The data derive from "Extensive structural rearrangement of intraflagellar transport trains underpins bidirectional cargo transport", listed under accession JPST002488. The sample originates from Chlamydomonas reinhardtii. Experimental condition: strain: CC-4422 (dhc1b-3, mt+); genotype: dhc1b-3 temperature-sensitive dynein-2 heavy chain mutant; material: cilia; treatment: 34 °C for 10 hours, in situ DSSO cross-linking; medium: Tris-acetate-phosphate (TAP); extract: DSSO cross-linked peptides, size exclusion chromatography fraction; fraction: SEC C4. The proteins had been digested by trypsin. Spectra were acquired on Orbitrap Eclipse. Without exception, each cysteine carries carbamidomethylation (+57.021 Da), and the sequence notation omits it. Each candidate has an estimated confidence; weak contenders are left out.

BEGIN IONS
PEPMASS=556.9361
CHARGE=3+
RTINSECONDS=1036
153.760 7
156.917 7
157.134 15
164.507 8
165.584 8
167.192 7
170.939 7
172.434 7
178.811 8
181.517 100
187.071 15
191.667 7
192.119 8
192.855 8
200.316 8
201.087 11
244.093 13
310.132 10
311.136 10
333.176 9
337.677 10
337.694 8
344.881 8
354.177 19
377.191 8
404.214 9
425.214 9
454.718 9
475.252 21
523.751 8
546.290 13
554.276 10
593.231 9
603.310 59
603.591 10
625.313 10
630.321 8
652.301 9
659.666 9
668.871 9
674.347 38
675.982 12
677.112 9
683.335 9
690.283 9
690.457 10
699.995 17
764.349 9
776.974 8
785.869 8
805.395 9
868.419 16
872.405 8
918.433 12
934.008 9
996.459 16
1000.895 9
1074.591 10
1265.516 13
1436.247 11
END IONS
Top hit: AGPGAAGAAGAGGEAGAAAGEK (fairly confident)
Calculated monoisotopic mass: 1667.7863 Da
Matched intensity: 26%
Cleavages seen: 8 of 21
Protein: Uncharacterized protein (CHLRE_02g085000v5, A0A2K3E0U1)
Position in protein: 1147-1168
Organism: Chlamydomonas reinhardtii
Order not shown by the fragments: A1-A5, G7-E14, G20-K22
Assignments: 333.18 is y3, 404.21 is y4, 475.25 is y5, 546.29 is y6, 603.31 is y7, 674.35 is y8, 337.68 is y8^2, 354.18 is b5, 425.21 is b6, 244.09 is internal-GGE